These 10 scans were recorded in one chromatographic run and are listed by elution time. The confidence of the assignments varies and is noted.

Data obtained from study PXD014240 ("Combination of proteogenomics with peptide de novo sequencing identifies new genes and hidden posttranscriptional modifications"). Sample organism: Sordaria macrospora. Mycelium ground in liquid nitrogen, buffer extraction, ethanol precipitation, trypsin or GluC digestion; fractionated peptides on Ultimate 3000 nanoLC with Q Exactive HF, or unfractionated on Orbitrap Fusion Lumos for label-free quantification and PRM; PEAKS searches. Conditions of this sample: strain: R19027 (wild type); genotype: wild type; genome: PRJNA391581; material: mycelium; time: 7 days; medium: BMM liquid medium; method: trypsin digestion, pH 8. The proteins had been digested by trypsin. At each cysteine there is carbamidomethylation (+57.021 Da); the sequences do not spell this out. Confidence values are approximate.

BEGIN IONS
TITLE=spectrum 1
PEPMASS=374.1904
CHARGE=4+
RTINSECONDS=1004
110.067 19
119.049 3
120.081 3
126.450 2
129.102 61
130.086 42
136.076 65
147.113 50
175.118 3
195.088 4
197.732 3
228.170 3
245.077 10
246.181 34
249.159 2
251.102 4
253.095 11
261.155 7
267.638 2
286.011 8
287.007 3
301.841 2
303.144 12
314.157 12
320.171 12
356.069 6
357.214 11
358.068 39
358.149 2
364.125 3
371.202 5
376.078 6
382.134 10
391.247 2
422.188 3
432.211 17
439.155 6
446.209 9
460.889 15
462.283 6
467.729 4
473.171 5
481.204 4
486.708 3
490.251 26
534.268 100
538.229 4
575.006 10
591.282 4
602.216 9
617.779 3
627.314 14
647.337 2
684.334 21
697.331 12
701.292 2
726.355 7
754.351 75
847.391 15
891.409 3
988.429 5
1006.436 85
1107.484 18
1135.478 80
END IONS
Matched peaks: 147.113 [y1 +K], 246.181 [y2 +V], 490.251 [y4 +DE], 627.314 [y5 +H], 314.157 [y5^2], 684.334 [y6 +G], 847.391 [y7 +Y], 460.889 [y11^3], 129.102 [y1-H2O], 130.086 [y1-NH3], 228.170 [y2-H2O], 357.214 [y3-H2O], 249.159 [a2], 358.149 [YGH internal], 364.125 [HDE-H2O internal], 371.202 [RVD internal], 382.134 [HDE internal], 439.155 [GHDE internal], 481.204 [HDEV internal], 534.268 [YRVD internal], 136.076 [immonium Y]
Potential peptides:
1) IYRVDYGHDEVK (firm, 98%)
Modified residues: none
Calculated monoisotopic mass: 1492.7310 Da
Matched intensity: 49%
Cleavages seen: 7 of 11
Protein: Glutamate synthase [NADH] (SMACR_02431, A0A8S8ZNE8)
Residues: 1947-1958

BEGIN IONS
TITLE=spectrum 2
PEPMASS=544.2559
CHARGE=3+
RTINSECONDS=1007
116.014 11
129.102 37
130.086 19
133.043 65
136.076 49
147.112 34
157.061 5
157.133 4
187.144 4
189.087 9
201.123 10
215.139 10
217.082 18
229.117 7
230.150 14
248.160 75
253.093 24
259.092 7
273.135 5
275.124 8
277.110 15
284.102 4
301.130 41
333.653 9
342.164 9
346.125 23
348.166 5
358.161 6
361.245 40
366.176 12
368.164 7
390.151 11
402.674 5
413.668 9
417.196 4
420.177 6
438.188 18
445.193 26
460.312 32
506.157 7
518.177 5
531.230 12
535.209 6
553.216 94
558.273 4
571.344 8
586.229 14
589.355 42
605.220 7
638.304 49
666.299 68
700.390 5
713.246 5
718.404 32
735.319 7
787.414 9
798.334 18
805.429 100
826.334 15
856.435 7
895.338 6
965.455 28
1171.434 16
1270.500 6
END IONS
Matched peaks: 147.112 [y1 +K], 248.160 [y2 +T], 361.245 [y3 +L], 460.312 [y4 +V], 1171.434 [b11], 586.229 [b11^2], 1270.500 [b12 +V], 129.102 [y1-H2O], 130.086 [y1-NH3], 230.150 [y2-H2O], 217.082 [a2]
Potential peptides:
1) DEDAADEDGPRVLTK (speculative, 35%)

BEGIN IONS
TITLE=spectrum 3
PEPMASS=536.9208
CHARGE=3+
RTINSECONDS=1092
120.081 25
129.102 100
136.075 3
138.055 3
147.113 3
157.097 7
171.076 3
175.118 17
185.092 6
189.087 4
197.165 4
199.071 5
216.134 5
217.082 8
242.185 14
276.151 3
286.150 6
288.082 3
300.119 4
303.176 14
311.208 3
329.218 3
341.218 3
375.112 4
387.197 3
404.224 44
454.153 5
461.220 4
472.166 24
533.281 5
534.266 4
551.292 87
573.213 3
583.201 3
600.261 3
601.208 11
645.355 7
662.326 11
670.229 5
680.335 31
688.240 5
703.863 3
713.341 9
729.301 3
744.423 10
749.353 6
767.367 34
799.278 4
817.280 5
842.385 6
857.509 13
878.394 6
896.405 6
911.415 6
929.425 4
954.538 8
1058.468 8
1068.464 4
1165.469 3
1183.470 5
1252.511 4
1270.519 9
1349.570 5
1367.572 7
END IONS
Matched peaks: none made
Potential peptides: unidentified
Several fragments fit a peptide of similar m/z: LKPSNGDESEFTQR (3+), giving 175.118 [y1], 242.185 [b2], 303.176 [y2], 404.224 [y3], 551.292 [y4], 680.335 [y5], 767.367 [y6], 896.405 [y7], 1068.464 [y9]

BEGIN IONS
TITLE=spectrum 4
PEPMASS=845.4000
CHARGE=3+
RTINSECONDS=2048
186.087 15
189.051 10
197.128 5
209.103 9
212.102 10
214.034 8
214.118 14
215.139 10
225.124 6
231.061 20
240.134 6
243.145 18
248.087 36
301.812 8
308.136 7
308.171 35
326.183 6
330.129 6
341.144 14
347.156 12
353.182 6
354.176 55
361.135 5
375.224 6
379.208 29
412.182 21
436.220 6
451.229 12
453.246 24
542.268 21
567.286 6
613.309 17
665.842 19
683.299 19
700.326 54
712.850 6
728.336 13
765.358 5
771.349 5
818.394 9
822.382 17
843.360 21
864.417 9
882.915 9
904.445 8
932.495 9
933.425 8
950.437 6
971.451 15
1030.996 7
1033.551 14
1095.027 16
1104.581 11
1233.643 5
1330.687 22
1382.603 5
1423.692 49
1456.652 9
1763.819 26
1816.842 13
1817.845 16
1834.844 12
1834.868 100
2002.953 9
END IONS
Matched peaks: none made
Potential peptides: no confident match

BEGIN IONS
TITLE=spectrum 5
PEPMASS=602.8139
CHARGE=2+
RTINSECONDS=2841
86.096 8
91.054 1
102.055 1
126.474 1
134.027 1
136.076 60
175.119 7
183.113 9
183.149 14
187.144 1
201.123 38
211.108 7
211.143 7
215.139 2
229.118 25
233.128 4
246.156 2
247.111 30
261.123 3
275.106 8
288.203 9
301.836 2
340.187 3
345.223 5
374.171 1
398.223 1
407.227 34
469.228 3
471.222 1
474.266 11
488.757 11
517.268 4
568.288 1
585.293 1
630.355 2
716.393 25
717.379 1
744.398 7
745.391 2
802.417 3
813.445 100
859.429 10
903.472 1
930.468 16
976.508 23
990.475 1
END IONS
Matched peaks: none made
Potential peptides: no peptide assigned

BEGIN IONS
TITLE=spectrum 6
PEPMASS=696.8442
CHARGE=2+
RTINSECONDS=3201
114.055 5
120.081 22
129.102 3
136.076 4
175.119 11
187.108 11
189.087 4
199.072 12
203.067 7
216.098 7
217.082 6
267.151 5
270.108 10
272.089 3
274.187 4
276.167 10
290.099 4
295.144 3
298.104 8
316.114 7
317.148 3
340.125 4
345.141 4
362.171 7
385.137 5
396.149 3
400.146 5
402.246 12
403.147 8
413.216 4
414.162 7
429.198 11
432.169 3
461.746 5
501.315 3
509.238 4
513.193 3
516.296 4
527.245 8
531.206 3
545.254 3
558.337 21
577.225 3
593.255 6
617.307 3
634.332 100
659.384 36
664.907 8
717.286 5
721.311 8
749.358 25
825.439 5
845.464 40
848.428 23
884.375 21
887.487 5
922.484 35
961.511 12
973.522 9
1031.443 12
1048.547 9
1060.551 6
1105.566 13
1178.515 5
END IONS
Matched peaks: 175.119 [y1 +R], 1048.547 [y8], 1105.566 [y9 +G], 217.082 [b2 +SE], 345.141 [b4 +AG], 199.072 [b2-H2O], 270.108 [b3-H2O], 527.245 [b10-H2O^2], 189.087 [a2], 317.148 [a4], 120.081 [immonium F]
Potential peptides:
1) SEAGQEELARFR (speculative, 30%)
Probable second peptide in the scan: DVFFYQSDDTR (2+), giving 276.167 [y2], 362.171 [b3], 509.238 [b4], 593.255 [y5], 721.311 [y6], 884.375 [y7], 1031.443 [y8], 1178.515 [y9]

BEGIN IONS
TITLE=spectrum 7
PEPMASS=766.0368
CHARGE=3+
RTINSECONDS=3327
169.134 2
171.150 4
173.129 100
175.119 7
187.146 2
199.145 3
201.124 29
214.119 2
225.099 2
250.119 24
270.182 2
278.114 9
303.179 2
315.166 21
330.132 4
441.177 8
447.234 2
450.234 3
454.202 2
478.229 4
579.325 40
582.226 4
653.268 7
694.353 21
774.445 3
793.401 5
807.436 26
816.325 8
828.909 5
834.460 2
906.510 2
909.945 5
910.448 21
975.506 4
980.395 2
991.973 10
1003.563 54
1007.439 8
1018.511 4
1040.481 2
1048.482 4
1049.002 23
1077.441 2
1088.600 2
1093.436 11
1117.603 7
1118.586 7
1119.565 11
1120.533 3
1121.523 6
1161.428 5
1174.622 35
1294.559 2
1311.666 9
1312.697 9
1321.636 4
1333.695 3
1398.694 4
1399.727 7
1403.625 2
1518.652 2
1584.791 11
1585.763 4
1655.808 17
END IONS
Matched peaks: none made
Potential peptides: no reliable match
Several fragments fit a peptide of similar m/z: VVTLTEDTILANSR (2+), giving 175.119 [y1], 199.145 [b2], 447.234 [y4], 774.445 [y7], 1018.511 [y9], 1119.565 [y10], 1333.695 [y12]

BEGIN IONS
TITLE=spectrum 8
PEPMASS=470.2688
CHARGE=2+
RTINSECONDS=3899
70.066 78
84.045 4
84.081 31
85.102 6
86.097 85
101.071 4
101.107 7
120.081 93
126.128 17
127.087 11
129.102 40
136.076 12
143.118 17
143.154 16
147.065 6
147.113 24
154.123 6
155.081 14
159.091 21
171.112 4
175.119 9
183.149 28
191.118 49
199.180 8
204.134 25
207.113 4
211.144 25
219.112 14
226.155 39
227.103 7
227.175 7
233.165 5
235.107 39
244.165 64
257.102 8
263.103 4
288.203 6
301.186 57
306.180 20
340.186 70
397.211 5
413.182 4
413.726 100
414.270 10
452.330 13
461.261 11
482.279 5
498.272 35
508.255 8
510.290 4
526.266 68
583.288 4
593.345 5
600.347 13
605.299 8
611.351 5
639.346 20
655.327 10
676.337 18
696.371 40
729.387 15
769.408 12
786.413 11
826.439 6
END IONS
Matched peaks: none made
Potential peptides: no confident match

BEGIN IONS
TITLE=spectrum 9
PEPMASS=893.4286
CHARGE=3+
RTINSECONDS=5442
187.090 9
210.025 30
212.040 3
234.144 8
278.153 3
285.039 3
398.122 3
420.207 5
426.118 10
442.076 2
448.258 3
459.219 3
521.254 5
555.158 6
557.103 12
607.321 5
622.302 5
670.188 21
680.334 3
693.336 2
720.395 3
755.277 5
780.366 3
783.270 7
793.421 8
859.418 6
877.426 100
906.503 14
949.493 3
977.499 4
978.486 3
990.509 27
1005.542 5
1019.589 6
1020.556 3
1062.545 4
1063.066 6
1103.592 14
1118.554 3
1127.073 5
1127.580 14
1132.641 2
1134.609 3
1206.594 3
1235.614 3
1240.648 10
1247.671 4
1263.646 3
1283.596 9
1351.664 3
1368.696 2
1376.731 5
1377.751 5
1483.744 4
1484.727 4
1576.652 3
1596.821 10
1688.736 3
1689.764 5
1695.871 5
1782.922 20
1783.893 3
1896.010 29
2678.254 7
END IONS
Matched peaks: none made
Potential peptides: unknown

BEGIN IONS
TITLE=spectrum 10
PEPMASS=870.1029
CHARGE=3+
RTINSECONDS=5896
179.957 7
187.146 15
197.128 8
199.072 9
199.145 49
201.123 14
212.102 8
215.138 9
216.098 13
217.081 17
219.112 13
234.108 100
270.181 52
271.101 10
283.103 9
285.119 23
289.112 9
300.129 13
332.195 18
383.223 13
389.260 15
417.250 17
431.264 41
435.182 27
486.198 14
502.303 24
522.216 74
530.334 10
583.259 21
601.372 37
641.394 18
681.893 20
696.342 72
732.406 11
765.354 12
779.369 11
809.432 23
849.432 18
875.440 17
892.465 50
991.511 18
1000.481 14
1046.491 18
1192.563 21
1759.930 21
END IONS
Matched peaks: none made
Potential peptides: unknown